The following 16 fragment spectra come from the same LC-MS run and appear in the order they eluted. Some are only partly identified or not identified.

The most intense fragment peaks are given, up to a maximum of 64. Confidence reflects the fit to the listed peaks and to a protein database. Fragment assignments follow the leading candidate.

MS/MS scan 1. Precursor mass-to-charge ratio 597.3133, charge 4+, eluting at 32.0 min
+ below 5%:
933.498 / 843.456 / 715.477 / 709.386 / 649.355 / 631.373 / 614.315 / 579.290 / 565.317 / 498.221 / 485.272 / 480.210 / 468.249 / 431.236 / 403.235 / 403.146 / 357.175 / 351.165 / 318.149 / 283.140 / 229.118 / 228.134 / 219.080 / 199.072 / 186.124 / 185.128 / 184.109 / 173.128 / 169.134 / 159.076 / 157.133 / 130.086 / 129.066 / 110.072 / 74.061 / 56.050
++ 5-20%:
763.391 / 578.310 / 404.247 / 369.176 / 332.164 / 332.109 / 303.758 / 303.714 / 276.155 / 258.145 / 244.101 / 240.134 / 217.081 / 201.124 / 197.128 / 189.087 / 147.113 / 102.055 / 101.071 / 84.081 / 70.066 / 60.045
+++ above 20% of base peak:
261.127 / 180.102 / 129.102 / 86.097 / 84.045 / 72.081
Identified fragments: 147.113 (y1); 74.061 (y1 2+); 276.155 (y2); 404.247 (y3); 631.373 (y5); 843.456 (y7); 258.145 (b2); 614.315 (b5); 129.102 (y1-H2O); 130.086 (y1-NH3); 240.134 (b2-H2O); 369.176 (b3-H2O); 468.249 (b4-H2O); 709.386 (b6-H2O); 102.055 (a1); 157.133 (int. LA-CO); 159.076 (int. AS); 185.128 (int. LA); 186.124 (int. GK); 189.087 (int. SE-CO); 199.072 (int. SE-H2O); 201.124 (int. EV-CO); 217.081 (int. SE); 228.134 (int. VQ); 229.118 (int. EV); 332.109 (int. SED); 357.175 (int. EVQ); 403.146 (int. ASED); 485.272 (int. KEVQ); 60.045 (imm S); 70.066 (imm P); 72.081 (imm V); 84.045 (imm E-H2O); 84.081 (imm K-NH3); 86.097 (imm L/I); 101.071 (imm Q)
Hits:
1) EKEVQLASEDLNGKPDNIKEK at M+2 (0.70)
2) EKEVQLASEDLN[Deamidated]GKPDNIKEK at M+1 (0.20)
Protein: Elongation factor Ts (tsf, A0A3F3GZQ5); Taxon: Fructobacillus tropaeoli; Precursor neutral mass: 2385.224 Da (M+2 peak)

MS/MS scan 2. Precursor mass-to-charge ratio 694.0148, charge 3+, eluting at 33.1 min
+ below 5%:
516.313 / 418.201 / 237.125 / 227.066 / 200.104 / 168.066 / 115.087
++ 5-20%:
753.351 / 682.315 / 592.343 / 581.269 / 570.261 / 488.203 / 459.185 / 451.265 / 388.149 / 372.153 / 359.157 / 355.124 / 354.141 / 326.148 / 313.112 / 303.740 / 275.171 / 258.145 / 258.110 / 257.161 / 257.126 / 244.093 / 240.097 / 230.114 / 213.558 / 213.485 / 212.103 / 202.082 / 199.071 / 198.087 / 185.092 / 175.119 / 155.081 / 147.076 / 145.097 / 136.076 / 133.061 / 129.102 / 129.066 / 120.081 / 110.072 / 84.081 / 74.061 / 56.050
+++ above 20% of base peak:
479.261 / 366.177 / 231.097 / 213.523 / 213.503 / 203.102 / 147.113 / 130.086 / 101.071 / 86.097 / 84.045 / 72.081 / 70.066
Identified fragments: 147.113 (y1); 74.061 (y1 2+); 275.171 (y2); 516.313 (y4); 366.177 (b3); 479.261 (b4); 592.343 (b5); 129.102 (y1-H2O); 130.086 (y1-NH3); 257.161 (y2-H2O); 258.145 (y2-NH3); 451.265 (a4); 326.148 (int. PNN); 372.153 (int. QQD); 70.066 (imm P); 84.045 (imm Q-NH3); 84.081 (imm K-NH3); 86.097 (imm L/I); 101.071 (imm Q); 110.072 (imm H)
Hits:
1) IDHLIQQDQPNNM[Oxidation]QIQK at M+1 (0.75)
Precursor neutral mass: 2079.023 Da (M+1 peak)

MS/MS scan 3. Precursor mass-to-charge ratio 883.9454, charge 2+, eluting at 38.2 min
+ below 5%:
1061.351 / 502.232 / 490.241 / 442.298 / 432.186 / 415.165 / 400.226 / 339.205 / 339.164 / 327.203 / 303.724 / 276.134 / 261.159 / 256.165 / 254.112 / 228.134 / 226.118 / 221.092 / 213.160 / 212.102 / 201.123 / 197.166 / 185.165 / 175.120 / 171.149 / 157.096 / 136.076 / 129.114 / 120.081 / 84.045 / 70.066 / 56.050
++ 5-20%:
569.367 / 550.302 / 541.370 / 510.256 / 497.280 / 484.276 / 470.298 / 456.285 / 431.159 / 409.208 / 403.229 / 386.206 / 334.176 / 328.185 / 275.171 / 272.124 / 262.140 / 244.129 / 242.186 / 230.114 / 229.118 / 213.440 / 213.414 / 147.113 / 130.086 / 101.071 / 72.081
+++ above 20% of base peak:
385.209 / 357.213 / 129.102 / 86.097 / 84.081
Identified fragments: 147.113 (y1); 262.140 (y2); 409.208 (y3); 510.256 (y4); 242.186 (b2); 357.213 (b3); 470.298 (b4); 569.367 (b5); 129.102 (y1-H2O); 130.086 (y1-NH3); 244.129 (y2-H2O); 339.205 (b3-H2O); 541.370 (a5); 328.185 (int. DLV); 456.285 (int. KDLV); 72.081 (imm V); 84.045 (imm E-H2O); 84.081 (imm K-NH3); 86.097 (imm L/I); 101.071 (imm Q); 120.081 (imm F)
Hits:
1) IKDLVSGAQSEETFDK (0.99)
Molecular formula: C76H123N19O29; Cleavages seen: 8 of 15; Precursor neutral mass: 1765.876 Da

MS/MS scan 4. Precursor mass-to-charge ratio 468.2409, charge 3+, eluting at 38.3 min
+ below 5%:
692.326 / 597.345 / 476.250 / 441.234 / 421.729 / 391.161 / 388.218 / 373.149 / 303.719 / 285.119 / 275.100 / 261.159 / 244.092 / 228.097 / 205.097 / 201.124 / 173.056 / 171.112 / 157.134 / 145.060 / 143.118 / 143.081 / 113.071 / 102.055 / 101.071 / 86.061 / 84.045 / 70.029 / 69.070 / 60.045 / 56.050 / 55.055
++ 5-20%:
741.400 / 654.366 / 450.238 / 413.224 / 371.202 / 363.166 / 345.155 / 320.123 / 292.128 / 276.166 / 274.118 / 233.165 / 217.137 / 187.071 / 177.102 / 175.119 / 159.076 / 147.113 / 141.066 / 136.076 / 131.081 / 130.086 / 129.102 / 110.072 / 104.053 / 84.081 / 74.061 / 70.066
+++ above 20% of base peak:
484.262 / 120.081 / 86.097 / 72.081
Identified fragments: 175.119 (y1); 276.166 (y2); 413.224 (y3); 484.262 (y4); 597.345 (y5); 654.366 (y6); 741.400 (y7); 371.202 (y7 2+); 421.729 (y8 2+); 450.238 (y9 2+); 187.071 (b2); 244.092 (b3); 391.161 (b4); 441.234 (y9-H2O 2+); 373.149 (b4-H2O); 159.076 (a2); 363.166 (a4); 143.118 (int. IG-CO); 145.060 (int. SG); 171.112 (int. IG); 173.056 (int. N[Deamidated]G); 177.102 (int. GF-CO); 205.097 (int. GF); 233.165 (int. FI-CO); 261.159 (int. FI); 320.123 (int. N[Deamidated]GF); 60.045 (imm S); 74.061 (imm T); 86.097 (imm L/I); 110.072 (imm H); 120.081 (imm F)
Hits:
1) AN[Deamidated]GFIGTSGIAHTR (0.98)
Molecular formula: C60H95N19O20; Cleavages seen: 12 of 13; Protein: Glutamine--fructose-6-phosphate aminotransferase [isomerizing] (glmS, A0A3F3GXZ2); Taxon: Fructobacillus tropaeoli; Precursor neutral mass: 1401.701 Da

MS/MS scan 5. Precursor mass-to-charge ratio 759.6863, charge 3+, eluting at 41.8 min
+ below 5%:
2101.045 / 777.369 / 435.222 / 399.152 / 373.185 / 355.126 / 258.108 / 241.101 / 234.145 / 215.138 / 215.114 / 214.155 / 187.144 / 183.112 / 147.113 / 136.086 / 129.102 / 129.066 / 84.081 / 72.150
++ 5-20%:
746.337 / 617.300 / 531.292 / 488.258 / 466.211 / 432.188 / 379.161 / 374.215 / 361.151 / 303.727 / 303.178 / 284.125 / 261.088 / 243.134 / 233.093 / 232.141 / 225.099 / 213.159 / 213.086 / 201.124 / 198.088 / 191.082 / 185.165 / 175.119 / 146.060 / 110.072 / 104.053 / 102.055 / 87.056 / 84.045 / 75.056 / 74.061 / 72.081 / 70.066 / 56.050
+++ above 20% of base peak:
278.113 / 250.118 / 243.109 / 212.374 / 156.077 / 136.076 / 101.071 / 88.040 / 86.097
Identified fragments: 175.119 (y1); 232.141 (y2); 303.178 (y3); 374.215 (y4); 488.258 (y5); 617.300 (y6); 746.337 (y7); 278.113 (b2); 379.161 (b3); 215.114 (y2-NH3); 261.088 (b2-NH3); 361.151 (b3-H2O); 432.188 (b4-H2O); 87.056 (a1); 250.118 (a2); 129.066 (int. AG); 183.112 (int. LS-H2O); 201.124 (int. LS); 215.138 (int. LE-CO); 225.099 (int. SH); 243.109 (int. QN); 243.134 (int. LE); 258.108 (int. EQ); 74.061 (imm T); 84.045 (imm E-H2O); 86.097 (imm L/I); 101.071 (imm Q); 102.055 (imm E); 104.053 (imm M); 110.072 (imm H); 136.076 (imm Y)
Hits:
1) NYTALSHQNMEQLEENAAGR at M+1 (0.90)
Molecular formula: C93H146N30O35S; Cleavages seen: 9 of 19; Protein: Cysteine--tRNA ligase (cysS, A0A3F3H0W4); Taxon: Fructobacillus tropaeoli; Precursor neutral mass: 2276.037 Da (M+1 peak)

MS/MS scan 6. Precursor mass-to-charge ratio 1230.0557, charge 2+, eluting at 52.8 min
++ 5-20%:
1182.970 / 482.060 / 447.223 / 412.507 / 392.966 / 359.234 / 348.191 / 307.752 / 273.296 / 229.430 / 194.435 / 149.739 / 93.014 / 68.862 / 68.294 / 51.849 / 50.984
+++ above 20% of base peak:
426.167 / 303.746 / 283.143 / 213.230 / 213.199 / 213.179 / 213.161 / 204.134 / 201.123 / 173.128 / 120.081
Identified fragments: 204.134 (y2); 447.223 (y4); 201.123 (b2); 348.191 (b3); 173.128 (a2); 426.167 (int. FYD); 120.081 (imm F)
Hits:
1) TVFYDYTSGQMLYGQQQDQGK at M+2 (0.55)
Precursor neutral mass: 2458.097 Da (M+2 peak)

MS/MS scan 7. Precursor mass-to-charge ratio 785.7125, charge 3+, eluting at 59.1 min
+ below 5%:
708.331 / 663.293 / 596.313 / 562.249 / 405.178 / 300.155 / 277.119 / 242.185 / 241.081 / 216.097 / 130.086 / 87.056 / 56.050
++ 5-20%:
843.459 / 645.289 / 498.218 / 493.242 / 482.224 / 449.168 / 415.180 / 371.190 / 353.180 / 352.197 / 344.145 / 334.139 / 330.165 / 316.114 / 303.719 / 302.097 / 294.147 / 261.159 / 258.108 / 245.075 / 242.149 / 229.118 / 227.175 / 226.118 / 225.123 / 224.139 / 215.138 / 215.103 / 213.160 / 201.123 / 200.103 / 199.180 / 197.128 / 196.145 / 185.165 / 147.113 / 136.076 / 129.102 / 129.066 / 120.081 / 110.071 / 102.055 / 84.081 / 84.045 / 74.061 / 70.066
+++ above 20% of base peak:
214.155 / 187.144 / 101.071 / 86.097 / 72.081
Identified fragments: 147.113 (y1); 74.061 (y1 2+); 294.147 (y2); 493.242 (y4); 708.331 (y6); 215.138 (b2); 330.165 (b3); 663.293 (b6); 129.102 (y1-H2O); 130.086 (y1-NH3); 277.119 (y2-NH3); 405.178 (y3-NH3); 197.128 (b2-H2O); 498.218 (b5-H2O); 645.289 (b6-H2O); 187.144 (a2); 185.165 (int. IV-CO); 199.180 (int. II-CO); 200.103 (int. AQ); 201.123 (int. LD-CO); 213.160 (int. IV); 215.103 (int. VD); 216.097 (int. NT); 227.175 (int. II); 229.118 (int. LD); 245.075 (int. DE); 261.159 (int. FI); 302.097 (int. DDA); 316.114 (int. DEA); 334.139 (int. DAF); 344.145 (int. LDD); 415.180 (int. LDDA); 449.168 (int. DDAF); 72.081 (imm V); 84.045 (imm E-H2O); 84.081 (imm K-NH3); 86.097 (imm L/I); 87.056 (imm N); 101.071 (imm Q); 102.055 (imm E); 120.081 (imm F)
Hits:
1) TLDDAFIIVDEAQNTTNAQM[Oxidation]K at M+1 (0.90)
Molecular formula: C99H160N26O38S; Cleavages seen: 7 of 20; Precursor neutral mass: 2354.116 Da (M+1 peak)

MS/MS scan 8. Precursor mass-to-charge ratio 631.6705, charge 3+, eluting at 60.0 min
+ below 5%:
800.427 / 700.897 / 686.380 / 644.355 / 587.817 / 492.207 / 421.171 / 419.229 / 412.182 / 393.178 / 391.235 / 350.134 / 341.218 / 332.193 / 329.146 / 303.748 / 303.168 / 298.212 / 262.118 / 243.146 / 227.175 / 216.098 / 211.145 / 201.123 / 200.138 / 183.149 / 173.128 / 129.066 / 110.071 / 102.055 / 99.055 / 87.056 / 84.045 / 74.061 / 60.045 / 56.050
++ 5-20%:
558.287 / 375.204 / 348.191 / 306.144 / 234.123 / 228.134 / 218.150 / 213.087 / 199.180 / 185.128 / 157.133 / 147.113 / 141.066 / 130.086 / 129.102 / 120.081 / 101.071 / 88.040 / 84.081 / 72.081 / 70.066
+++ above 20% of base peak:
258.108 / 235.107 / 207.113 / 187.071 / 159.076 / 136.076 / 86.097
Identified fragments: 147.113 (y1); 74.061 (y1 2+); 218.150 (y2); 332.193 (y3); 558.287 (y5); 686.380 (y6); 800.427 (y7); 587.817 (y10 2+); 644.355 (y11 2+); 700.897 (y12 2+); 187.071 (b2); 258.108 (b3); 421.171 (b4); 492.207 (b5); 129.102 (y1-H2O); 130.086 (y1-NH3); 200.138 (y2-H2O); 201.123 (y2-NH3); 88.040 (a1); 159.076 (a2); 393.178 (a4); 157.133 (int. AL-CO); 185.128 (int. AL); 199.180 (int. LI-CO); 207.113 (int. AY-CO); 227.175 (int. LI); 228.134 (int. IN); 234.123 (int. NF-CO); 235.107 (int. AY); 243.146 (int. NK); 262.118 (int. NF); 298.212 (int. ALI); 306.144 (int. AAY); 341.218 (int. LIN); 348.191 (int. YAL); 375.204 (int. INF); 412.182 (int. PENA); 419.229 (int. AYAL); 70.066 (imm P); 84.045 (imm E-H2O); 84.081 (imm K-NH3); 86.097 (imm L/I); 87.056 (imm N); 102.055 (imm E); 120.081 (imm F); 136.076 (imm Y)
Hits:
1) DAAYALINFLNKPENAK at M+1 (0.99)
Molecular formula: C86H134N22O26; Cleavages seen: 12 of 16; Precursor neutral mass: 1891.990 Da (M+1 peak)

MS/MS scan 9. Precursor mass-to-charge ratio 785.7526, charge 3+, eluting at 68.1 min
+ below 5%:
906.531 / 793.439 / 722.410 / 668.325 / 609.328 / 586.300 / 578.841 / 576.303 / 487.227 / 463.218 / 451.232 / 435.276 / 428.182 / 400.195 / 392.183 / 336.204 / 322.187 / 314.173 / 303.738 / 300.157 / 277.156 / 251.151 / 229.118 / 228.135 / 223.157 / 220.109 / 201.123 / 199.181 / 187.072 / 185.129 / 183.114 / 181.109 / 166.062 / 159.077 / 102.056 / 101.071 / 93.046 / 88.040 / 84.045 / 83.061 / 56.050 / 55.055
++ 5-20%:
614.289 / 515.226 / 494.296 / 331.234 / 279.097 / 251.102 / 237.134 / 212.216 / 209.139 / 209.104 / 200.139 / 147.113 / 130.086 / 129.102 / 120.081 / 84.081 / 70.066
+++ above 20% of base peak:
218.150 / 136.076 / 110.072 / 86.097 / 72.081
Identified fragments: 147.113 (y1); 218.150 (y2); 331.234 (y3); 494.296 (y4); 609.328 (y5); 722.410 (y6); 793.439 (y7); 906.531 (y8); 578.841 (y10 2+); 279.097 (b2); 515.226 (b4); 614.289 (b5); 668.325 (b12 2+); 129.102 (y1-H2O); 130.086 (y1-NH3); 200.139 (y2-H2O); 201.123 (y2-NH3); 88.040 (a1); 251.102 (a2); 487.227 (a4); 586.300 (a5); 159.077 (int. AD-CO); 181.109 (int. AH-CO); 185.129 (int. LA); 187.072 (int. AD); 209.104 (int. AH); 209.139 (int. VH-CO); 223.157 (int. HI-CO); 229.118 (int. DL); 237.134 (int. VH); 251.151 (int. HI); 277.156 (int. YL); 300.157 (int. DLA); 314.173 (int. VVD); 322.187 (int. AHI); 336.204 (int. VHV); 392.183 (int. LDY); 400.195 (int. YVH); 451.232 (int. HVVD); 463.218 (int. ALDY); 72.081 (imm V); 84.081 (imm K-NH3); 86.097 (imm L/I); 110.072 (imm H); 136.076 (imm Y)
Hits:
1) DYVHVVDLADAHILALDYLAK at M+1 (0.99)
Molecular formula: C109H168N26O32; Cleavages seen: 13 of 20; Protein: UDP-glucose 4-epimerase (FTRO_0070890, A0A3F3H110); Taxon: Fructobacillus tropaeoli; Precursor neutral mass: 2354.236 Da (M+1 peak)

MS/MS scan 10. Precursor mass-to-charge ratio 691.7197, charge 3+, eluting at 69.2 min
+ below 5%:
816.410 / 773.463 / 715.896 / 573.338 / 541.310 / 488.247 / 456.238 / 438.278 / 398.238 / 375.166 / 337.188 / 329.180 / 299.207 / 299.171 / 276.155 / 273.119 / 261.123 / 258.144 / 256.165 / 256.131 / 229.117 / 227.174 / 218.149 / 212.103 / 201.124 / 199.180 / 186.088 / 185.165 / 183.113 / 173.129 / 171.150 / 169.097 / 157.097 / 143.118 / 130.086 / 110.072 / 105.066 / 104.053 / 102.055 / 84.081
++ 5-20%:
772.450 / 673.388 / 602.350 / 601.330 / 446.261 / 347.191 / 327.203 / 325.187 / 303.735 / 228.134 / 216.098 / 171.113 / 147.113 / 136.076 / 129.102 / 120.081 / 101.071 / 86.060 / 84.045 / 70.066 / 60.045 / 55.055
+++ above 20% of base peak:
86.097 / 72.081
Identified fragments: 147.113 (y1); 276.155 (y2); 347.191 (y3); 446.261 (y4); 602.350 (y6); 673.388 (y7); 772.450 (y8); 261.123 (b2); 375.166 (b3); 488.247 (b4); 601.330 (b5); 129.102 (y1-H2O); 130.086 (y1-NH3); 258.144 (y2-H2O); 329.180 (y3-H2O); 573.338 (a5); 143.118 (int. VA-CO); 157.097 (int. GV); 171.113 (int. VA); 173.129 (int. IS-CO); 183.113 (int. IS-H2O); 186.088 (int. QG); 199.180 (int. LI-CO); 201.124 (int. IS); 212.103 (int. PN); 216.098 (int. SQ); 227.174 (int. LI); 228.134 (int. NL); 256.165 (int. GVV); 273.119 (int. SQG); 325.187 (int. PNL); 327.203 (int. GVVA); 60.045 (imm S); 70.066 (imm P); 72.081 (imm V); 84.045 (imm E-H2O); 84.081 (imm K-NH3); 86.097 (imm L/I); 101.071 (imm Q); 102.055 (imm E); 136.076 (imm Y)
Hits:
1) YPNLISQLSQGVVAGVVAEK at M+1 (0.99)
Molecular formula: C93H154N24O29; Cleavages seen: 11 of 19; Precursor neutral mass: 2072.137 Da (M+1 peak)

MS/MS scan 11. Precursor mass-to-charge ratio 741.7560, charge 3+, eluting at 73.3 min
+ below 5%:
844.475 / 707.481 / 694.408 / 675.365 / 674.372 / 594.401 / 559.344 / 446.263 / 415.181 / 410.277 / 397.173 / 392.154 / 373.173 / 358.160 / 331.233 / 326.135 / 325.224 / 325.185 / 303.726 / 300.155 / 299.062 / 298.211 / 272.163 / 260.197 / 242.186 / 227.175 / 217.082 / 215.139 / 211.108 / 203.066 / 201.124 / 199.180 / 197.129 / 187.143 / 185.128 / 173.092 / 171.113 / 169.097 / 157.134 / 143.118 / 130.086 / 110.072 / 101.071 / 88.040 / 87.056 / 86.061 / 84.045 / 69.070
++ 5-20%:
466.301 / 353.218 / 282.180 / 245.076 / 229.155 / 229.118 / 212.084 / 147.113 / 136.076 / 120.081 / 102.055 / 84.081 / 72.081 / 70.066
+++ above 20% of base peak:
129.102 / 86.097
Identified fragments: 147.113 (y1); 260.197 (y2); 331.233 (y3); 446.263 (y4); 559.344 (y5); 674.372 (y6); 844.475 (y8); 242.186 (b2); 410.277 (b4); 594.401 (b6); 707.481 (b7); 129.102 (y1-H2O); 130.086 (y1-NH3); 197.129 (b4-NH3 2+); 143.118 (int. GL-CO); 157.134 (int. AI-CO); 169.097 (int. PA); 171.113 (int. GL); 185.128 (int. AI); 199.180 (int. IL-CO); 201.124 (int. LD-CO); 203.066 (int. DS); 217.082 (int. DE-CO); 227.175 (int. IL); 229.118 (int. LD); 245.076 (int. DE); 282.180 (int. PAI); 298.211 (int. IAI); 300.155 (int. IDA); 353.218 (int. PAIA); 358.160 (int. LDE); 373.173 (int. IDSG); 415.181 (int. DIDA); 466.301 (int. PAIAI); 70.066 (imm P); 84.045 (imm E-H2O); 84.081 (imm K-NH3); 86.097 (imm L/I); 88.040 (imm D); 102.055 (imm E)
Hits:
1) IKPAIAILDEIDSGLDIDALK (0.99)
Molecular formula: C100H171N23O33; Cleavages seen: 11 of 20; Precursor neutral mass: 2222.246 Da

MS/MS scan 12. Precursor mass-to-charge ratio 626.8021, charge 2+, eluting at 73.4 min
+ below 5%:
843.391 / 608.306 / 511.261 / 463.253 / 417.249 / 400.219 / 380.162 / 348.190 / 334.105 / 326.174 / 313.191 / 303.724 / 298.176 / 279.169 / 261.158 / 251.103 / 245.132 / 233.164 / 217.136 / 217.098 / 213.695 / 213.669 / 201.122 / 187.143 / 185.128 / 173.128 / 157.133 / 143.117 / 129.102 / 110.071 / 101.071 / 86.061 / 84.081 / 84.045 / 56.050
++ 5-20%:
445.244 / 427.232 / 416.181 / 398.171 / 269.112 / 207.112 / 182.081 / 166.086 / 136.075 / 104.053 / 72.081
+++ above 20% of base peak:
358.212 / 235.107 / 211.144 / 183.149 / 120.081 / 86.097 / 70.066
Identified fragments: 166.086 (y1); 279.169 (y2); 185.128 (b2); 843.391 (b8); 261.158 (y2-H2O); 157.133 (a2); 334.105 (int. AM[Oxidation]D); 70.066 (imm P); 86.097 (imm L/I); 104.053 (imm M); 120.081 (imm F)
Hits:
1) ALAM[Oxidation]DPDIMLF (0.35)
Precursor neutral mass: 1251.590 Da

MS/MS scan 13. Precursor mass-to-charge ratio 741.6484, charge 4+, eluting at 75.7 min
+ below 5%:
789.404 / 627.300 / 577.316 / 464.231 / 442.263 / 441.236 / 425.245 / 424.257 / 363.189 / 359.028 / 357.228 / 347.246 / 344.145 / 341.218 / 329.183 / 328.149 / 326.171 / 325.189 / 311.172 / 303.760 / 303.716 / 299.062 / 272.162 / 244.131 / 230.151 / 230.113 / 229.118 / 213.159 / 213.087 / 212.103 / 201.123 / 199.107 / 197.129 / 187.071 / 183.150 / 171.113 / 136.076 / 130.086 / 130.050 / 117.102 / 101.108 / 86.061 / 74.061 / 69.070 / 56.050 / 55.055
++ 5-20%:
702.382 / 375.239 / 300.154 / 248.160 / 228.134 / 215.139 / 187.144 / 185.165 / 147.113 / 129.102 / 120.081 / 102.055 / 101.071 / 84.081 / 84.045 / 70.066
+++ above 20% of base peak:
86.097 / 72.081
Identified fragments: 147.113 (y1); 74.061 (y1 2+); 248.160 (y2); 363.189 (y3); 464.231 (y4); 577.316 (y5); 789.404 (y7); 375.239 (b3); 702.382 (b6); 129.102 (y1-H2O); 130.086 (y1-NH3); 230.151 (y2-H2O); 357.228 (b3-H2O); 228.134 (b4-NH3 2+); 101.108 (a1); 347.246 (a3); 171.113 (int. LG); 185.165 (int. IV-CO); 187.071 (int. GE); 187.144 (int. TI-CO); 197.129 (int. VP); 199.107 (int. PT); 201.123 (int. VE-CO); 212.103 (int. QT-H2O); 213.087 (int. PD); 213.159 (int. IV); 215.139 (int. TI); 229.118 (int. VE); 230.113 (int. QT); 244.131 (int. DK); 300.154 (int. ELG); 311.172 (int. VQT-H2O); 326.171 (int. PDI); 328.149 (int. PTE); 329.183 (int. VQT); 341.218 (int. IVQ); 344.145 (int. VED); 441.236 (int. PTEL); 442.263 (int. IVQT); 627.300 (int. PTELGE); 70.066 (imm P); 72.081 (imm V); 84.045 (imm E-H2O); 84.081 (imm K-NH3); 86.097 (imm L/I); 101.071 (imm Q); 102.055 (imm E); 120.081 (imm F)
Hits:
1) KFVPTELGEIVQTIVEDKFPDITDTK at M+1 (0.90)
Molecular formula: C135H216N30O44; Cleavages seen: 8 of 25; Protein: DNA topoisomerase 1 (topA, A0ABM9MSQ1); Taxon: Fructobacillus tropaeoli; Precursor neutral mass: 2962.564 Da (M+1 peak)

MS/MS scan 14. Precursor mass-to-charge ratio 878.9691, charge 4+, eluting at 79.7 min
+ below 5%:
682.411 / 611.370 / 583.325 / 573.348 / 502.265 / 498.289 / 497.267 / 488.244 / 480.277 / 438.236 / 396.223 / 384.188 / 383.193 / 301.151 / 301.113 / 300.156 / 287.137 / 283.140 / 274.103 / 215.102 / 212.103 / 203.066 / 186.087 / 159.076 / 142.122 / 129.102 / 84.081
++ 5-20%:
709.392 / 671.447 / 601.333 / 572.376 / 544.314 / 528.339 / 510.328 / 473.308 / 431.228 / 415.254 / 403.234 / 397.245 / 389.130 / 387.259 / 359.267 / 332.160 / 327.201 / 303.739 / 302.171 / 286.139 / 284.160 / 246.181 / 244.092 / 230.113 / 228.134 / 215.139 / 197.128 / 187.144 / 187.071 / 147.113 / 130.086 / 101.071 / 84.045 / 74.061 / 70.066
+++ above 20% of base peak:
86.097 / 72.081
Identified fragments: 147.113 (y1); 74.061 (y1 2+); 246.181 (y2); 359.267 (y3); 473.308 (y4); 572.376 (y5); 671.447 (y6); 215.139 (b2); 302.171 (b3); 415.254 (b4); 528.339 (b5); 129.102 (y1-H2O); 130.086 (y1-NH3); 197.128 (b2-H2O); 284.160 (b3-H2O); 397.245 (b4-H2O); 510.328 (b5-H2O); 611.370 (b6-H2O); 682.411 (b7-H2O); 187.144 (a2); 387.259 (a4); 159.076 (int. DA-CO); 186.087 (int. QG); 187.071 (int. DA); 203.066 (int. SD); 212.103 (int. QT-H2O); 215.102 (int. VD); 228.134 (int. NL); 230.113 (int. QT); 244.092 (int. DQ); 274.103 (int. SDA); 283.140 (int. TAQ-H2O); 286.139 (int. VDA); 287.137 (int. TQG); 300.156 (int. DAL); 301.113 (int. DQG); 301.151 (int. TAQ); 327.201 (int. VNL); 389.130 (int. SDAD); 72.081 (imm V); 84.045 (imm Q-NH3); 84.081 (imm K-NH3); 86.097 (imm L/I); 101.071 (imm Q)
Hits:
1) LTSLLTAQTISDADQGGLVDALTQGADNAVVNLVK at M+1 (0.85)
Molecular formula: C150H255N41O55; Cleavages seen: 10 of 34; Protein: ATP synthase subunit delta (atpH, A0A3F3HAQ3); Taxon: Fructobacillus tropaeoli; Precursor neutral mass: 3511.847 Da (M+1 peak)

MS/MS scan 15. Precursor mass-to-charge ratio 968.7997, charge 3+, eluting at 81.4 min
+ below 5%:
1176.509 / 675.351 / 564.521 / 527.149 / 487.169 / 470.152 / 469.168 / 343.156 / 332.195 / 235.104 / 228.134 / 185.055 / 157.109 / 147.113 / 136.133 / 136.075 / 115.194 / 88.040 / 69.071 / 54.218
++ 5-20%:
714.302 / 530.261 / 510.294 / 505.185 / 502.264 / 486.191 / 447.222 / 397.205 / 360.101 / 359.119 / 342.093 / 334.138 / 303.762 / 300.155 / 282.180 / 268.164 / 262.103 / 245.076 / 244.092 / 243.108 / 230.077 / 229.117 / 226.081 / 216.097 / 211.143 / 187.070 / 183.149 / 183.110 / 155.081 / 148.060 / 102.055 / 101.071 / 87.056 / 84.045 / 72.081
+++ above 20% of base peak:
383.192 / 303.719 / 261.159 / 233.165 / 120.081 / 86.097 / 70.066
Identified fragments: 148.060 (y1); 262.103 (y2); 505.185 (y4); 261.159 (b2); 332.195 (b3); 447.222 (b4); 244.092 (y2-H2O); 245.076 (y2-NH3); 359.119 (y3-H2O); 360.101 (y3-NH3); 233.165 (a2); 155.081 (int. PG); 183.149 (int. PL-CO); 187.070 (int. AD); 211.143 (int. PL); 216.097 (int. NT); 228.134 (int. LN); 229.117 (int. DL); 230.077 (int. DN); 243.108 (int. NQ); 268.164 (int. PGL); 282.180 (int. PLA); 300.155 (int. ADL); 334.138 (int. FAD); 383.192 (int. PGLD); 397.205 (int. PLAD); 486.191 (int. NQQD); 510.294 (int. PLADL); 530.261 (int. PGLDF); 70.066 (imm P); 84.045 (imm E-H2O); 86.097 (imm L/I); 87.056 (imm N); 88.040 (imm D); 101.071 (imm Q); 102.055 (imm E); 120.081 (imm F)
Hits:
1) IFADLDLNTNPGLDFPLADLNQQDNE at M+2 (0.60)
Precursor neutral mass: 2903.377 Da (M+2 peak)

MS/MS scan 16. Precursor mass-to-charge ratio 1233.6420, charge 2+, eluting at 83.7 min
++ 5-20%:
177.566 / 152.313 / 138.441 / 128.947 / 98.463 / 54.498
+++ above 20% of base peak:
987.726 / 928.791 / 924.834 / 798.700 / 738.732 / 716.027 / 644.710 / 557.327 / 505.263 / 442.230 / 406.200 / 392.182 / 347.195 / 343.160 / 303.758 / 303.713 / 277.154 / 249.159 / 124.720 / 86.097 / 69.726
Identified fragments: 347.195 (y3); 557.327 (y5); 277.154 (b2); 406.200 (b3); 505.263 (b4); 249.159 (a2); 343.160 (int. IND); 392.182 (int. YEV); 442.230 (int. VIND); 86.097 (imm L/I)
Hits:
1) IYEVINDIVEDYISELPIAEK at M+1 (0.80)
Precursor neutral mass: 2465.269 Da (M+1 peak)

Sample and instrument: Organism(s): Fructobacillus tropaeoli. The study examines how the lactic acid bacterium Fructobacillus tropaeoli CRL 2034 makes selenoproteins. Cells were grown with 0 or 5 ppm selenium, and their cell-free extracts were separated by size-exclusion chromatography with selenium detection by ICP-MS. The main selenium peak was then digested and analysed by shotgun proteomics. Cell-free extract separated by SEC (Superdex 200) with ICP-MS detection of Se; main peak collected, reduced (DTT), alkylated (iodoacetamide), trypsin digested on filter; nanoLC C18 90 min gradient, Q Exactive HF MS/MS. Sample details: strain: CRL 2034; material: cell-free extract; medium: MRSf; time: 24 h growth; extract: size-exclusion chromatography selenium peak fraction, trypsin digest. Protein digestion was performed with trypsin. The instrument in this experiment was Q Exactive HF; ions were fragmented by HCD.